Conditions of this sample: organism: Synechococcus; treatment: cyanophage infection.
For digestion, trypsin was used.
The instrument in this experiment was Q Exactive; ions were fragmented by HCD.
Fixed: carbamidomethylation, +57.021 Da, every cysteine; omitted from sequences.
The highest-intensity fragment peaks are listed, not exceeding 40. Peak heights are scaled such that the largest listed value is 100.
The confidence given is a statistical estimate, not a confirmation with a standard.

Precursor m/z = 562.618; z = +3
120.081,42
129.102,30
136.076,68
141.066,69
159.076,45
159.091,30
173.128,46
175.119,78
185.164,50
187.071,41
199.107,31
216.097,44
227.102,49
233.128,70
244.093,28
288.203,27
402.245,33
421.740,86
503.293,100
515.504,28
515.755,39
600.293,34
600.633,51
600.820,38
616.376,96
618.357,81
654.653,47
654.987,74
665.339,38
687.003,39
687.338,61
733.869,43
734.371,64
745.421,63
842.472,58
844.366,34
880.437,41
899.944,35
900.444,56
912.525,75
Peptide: WYHQAGTPELTVQR (fairly confident)
Modifications: none; Molecular formula: C76H112N22O22; Share of listed intensity explained: 31%; Cleavages seen: 6 of 13; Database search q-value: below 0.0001; Observed mass: 1684.832 Da
Annotation:
Imm-Y 136.08
Imm-W 159.09
y1 175.12
y3 402.25
y7 2+ 421.74
y4 503.29
y5 616.38
y6 745.42
y7 842.47
b7 844.37